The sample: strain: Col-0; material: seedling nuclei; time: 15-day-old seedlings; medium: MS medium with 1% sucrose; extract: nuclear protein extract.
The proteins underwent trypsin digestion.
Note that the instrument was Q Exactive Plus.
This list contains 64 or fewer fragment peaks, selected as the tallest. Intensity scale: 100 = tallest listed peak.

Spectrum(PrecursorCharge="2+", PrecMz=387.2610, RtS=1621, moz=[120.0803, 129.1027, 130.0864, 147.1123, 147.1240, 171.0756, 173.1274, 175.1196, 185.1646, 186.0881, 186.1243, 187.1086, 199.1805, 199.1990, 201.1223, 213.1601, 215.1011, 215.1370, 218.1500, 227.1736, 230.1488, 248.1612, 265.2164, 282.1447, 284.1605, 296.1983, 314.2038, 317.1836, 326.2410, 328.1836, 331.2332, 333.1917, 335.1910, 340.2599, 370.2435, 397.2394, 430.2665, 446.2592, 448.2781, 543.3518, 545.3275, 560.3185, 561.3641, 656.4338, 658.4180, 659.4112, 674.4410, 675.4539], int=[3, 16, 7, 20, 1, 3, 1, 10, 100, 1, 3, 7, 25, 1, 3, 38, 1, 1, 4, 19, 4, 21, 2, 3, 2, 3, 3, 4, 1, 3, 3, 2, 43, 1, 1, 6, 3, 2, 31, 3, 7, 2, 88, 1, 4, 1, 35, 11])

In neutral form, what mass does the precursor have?
772.507 Da = 2 × (m/z − 1.00728).

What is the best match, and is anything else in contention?
1. VLLLSTK	99%

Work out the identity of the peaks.
185.16 [a2] | 561.36 [y5] | 335.19 [y3] | 213.16 [b2] | 674.44 [y6] | 448.28 [y4] | 199.18 [internal LL-28] | 248.16 [y2] | 147.11 [y1] | 227.17 [internal LL] | 129.10 [y1-18] | 130.09 [y1-17] | 230.15 [y2-18] | 317.18 [y3-18] | 430.27 [y4-18] | 201.12 [internal LS] | 543.35 [y5-18] | 173.13 [internal LS-28] | 340.26 [internal LLL] | 656.43 [y6-18] | 326.24 [b3]

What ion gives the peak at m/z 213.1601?
The peak at m/z 213.1601 is b2: the first 2 residues (VL), charge 1+.